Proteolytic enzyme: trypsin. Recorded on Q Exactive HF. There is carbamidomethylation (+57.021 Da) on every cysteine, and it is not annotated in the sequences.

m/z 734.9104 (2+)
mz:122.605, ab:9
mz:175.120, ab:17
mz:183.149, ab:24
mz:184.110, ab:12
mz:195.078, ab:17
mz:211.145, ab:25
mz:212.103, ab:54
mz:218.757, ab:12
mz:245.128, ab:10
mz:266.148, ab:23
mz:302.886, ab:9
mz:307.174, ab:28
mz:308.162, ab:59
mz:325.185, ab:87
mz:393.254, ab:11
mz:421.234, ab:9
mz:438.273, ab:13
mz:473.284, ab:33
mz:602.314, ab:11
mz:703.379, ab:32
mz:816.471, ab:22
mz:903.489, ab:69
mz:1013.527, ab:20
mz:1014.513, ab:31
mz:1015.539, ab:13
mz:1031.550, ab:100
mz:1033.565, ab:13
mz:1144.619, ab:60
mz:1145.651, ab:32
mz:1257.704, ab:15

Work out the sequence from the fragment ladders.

Precursor record: m/z 734.9104 | charge 2+ | neutral mass 1467.806 Da.

The y series goes from the C-terminus, and its starting value is water plus a proton (19.018):
y1 175.120: +156.102 = R
y? 473.284: +298.164 = a gap (residues unknown)
y? 602.314: +129.030 = E
y? 703.379: +101.065 = T
y? 816.471: +113.092 = L/I
y? 903.489: +87.018 = S
y? 1031.550: +128.061 = Q
y? 1144.619: +113.069 = L/I
y? 1257.704: +113.085 = L/I
Whole peptide (MH+) minus the last y ion: 211.11 = a gap that fits N + P (order open)

b series, N-terminal residue first, counted from a proton (1.007):
b2 212.103: +211.096 = a gap that fits N + P (order open)
b3 325.185: +113.082 = L/I
b4 438.273: +113.088 = L/I

That gives (211.096 Da)LLQSLTE(298.164 Da)R; these steps do not settle the rest. Leu and Ile weigh the same, so both are written L.

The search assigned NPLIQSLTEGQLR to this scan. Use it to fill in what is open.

211.096 Da is NP, whose residues add up to 211.096.
298.164 Da is GQL, whose residues add up to 298.164.
Whole peptide: calculated 1467.805 Da, measured 1467.806.

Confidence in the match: firm
Annotation: y1 (175.120), y4 (473.284), y5 (602.314), y6 (703.379), y7 (816.471), y8 (903.489), y9 (1031.550), y10 (1144.619), y11 (1257.704), b2 (212.103), b3 (325.185), b4 (438.273), y9-18 (1013.527), y9-17 (1014.513), b2-17 (195.078), b3-18 (307.174), b3-17 (308.162), a2 (184.110), internal-PL-28 (183.149), internal-PL (211.145)